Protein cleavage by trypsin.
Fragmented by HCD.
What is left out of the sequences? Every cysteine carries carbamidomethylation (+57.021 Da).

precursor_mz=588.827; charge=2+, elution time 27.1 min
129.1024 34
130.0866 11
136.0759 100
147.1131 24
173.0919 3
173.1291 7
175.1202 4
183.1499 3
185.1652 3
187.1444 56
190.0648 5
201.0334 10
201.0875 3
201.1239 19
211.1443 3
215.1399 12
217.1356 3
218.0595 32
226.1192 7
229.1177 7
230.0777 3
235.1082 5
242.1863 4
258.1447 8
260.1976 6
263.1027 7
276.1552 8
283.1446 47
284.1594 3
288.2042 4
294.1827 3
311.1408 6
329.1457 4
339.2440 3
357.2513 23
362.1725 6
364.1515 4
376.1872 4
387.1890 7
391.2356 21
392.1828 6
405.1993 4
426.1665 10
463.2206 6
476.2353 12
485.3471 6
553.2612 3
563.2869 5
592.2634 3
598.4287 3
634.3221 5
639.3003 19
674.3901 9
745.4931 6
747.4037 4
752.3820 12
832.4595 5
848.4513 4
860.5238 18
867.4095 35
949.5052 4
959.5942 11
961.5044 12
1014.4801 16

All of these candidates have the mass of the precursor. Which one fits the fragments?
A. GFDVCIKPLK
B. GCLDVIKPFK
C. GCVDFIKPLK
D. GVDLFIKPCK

C, namely GCVDFIKPLK. Matched b and y ions by option: 5 for A, 5 for B, 9 for C and 1 for D.

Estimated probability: 99%
Labelled peaks: [(129.1024, "y1-H2O"), (218.0595, "b2"), (147.1131, "y1"), (357.2513, "y3"), (860.5238, "y7"), (130.0866, "y1-NH3"), (959.5942, "y8"), (485.3471, "y4"), (745.4931, "y6"), (260.1976, "y2"), (190.0648, "a2"), (242.1863, "y2-H2O"), (598.4287, "y5")]
Probably co-isolated: YFDIYAEEK, charge 2, m/z 589.28; its peaks: y2 276.1552, b2 311.1408, y3 405.1993, b3 426.1665, y4 476.2353, y5 639.3003, y6 752.3820, y7 867.4095, y8 1014.4801